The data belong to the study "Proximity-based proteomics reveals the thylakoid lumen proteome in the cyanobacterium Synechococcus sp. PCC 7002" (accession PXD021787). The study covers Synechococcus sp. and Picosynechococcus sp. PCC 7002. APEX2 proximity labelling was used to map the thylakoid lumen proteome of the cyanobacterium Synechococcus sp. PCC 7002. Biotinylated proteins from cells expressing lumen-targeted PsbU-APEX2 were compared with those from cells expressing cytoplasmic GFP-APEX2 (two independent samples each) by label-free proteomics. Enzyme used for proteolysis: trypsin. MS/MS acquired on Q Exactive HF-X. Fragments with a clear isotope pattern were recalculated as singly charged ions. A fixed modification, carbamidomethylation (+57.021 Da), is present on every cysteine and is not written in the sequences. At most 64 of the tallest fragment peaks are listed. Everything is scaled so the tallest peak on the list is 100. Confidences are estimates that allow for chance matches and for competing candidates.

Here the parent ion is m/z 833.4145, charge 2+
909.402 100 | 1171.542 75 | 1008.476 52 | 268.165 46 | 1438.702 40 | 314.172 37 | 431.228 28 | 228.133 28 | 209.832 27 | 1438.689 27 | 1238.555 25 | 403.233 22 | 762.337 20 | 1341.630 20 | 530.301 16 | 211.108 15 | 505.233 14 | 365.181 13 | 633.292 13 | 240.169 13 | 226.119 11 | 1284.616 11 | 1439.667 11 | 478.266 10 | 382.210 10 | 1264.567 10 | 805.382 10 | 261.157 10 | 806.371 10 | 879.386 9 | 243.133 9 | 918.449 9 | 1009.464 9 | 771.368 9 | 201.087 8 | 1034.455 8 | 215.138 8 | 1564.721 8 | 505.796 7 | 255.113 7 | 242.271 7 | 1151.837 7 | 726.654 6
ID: INPGLYVFEQASGDR (99%)
PTMs: none
Calculated monoisotopic mass: 1664.8158 Da
Error: -0.8 ppm
Intensity explained: 59%
Backbone bonds with an ion: 9 of 14
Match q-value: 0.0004
Neutral mass: 1664.814 Da
Stretches of unproven order: I1-N2, A11-R15
Assignments:
- 909.402: y8
- 1171.542: y10
- 1008.476: y9
- 268.165: internal PGL
- 1438.702: y13
- 431.228: internal PGLY
- 228.133: b2
- 762.337: y7
- 1341.630: y12
- 211.108: b2-NH3
- 505.233: y5
- 365.181: b4-NH3
- 633.292: y6
- 1284.616: y11
- 478.266: b5-NH3
- 382.210: b4